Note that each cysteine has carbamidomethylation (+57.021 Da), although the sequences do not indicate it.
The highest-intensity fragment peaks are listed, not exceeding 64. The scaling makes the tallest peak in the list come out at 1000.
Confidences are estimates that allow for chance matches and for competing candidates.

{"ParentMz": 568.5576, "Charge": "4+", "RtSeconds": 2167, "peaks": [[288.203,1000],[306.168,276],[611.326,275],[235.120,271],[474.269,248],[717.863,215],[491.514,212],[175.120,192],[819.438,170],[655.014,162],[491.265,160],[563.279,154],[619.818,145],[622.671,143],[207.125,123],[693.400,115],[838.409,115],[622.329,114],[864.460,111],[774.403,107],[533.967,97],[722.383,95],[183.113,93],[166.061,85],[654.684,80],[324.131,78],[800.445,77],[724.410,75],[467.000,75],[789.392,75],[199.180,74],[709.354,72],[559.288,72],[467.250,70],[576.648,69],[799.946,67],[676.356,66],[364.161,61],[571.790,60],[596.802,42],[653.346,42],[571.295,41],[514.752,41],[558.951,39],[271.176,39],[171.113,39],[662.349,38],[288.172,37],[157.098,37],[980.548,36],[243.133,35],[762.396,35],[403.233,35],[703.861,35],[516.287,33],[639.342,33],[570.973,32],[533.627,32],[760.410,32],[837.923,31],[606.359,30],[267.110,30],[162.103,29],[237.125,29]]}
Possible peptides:
1. [-17.0265]-QVVPHEHRPEIELLHADLR (prob. 99%)
PTMs: cyclisation to pyroglutamate on the N-terminus
Theoretical neutral mass: 2270.1920 Da
Matched intensity: 66%
Protein's organism: Mus musculus
What each peak is:
y1: 175.120
a2: 183.113
PH-28 internal: 207.125
PH internal: 235.120
EI internal: 243.133
HE internal: 267.110
y2-17: 271.176
y2: 288.203
y5^2: 306.168
HAD internal: 324.131
PHE internal: 364.161
y3: 403.233
y4: 474.269
y16^4: 491.265
y16^4 isotope: 491.514
y13^3: 533.627
y14^3: 576.648
b10^2: 596.802
y5: 611.326
y15^3: 622.329
b11^2: 653.346
y16^3: 654.684
y16^3 isotope: 655.014
b12-17^2: 709.354
b12^2: 717.863
y6: 724.410
b13^2: 774.403
y13^2: 799.946
y13^2 isotope: 800.445
y14^2: 864.460

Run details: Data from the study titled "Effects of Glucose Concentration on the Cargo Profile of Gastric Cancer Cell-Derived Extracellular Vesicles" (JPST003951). The origin of the sample is Mus musculus. Recorded for this sample: strain: GAN-KP gastric cancer cells; material: extracellular vesicles from conditioned medium. The proteins had been digested by trypsin. Instrument | Q Exactive.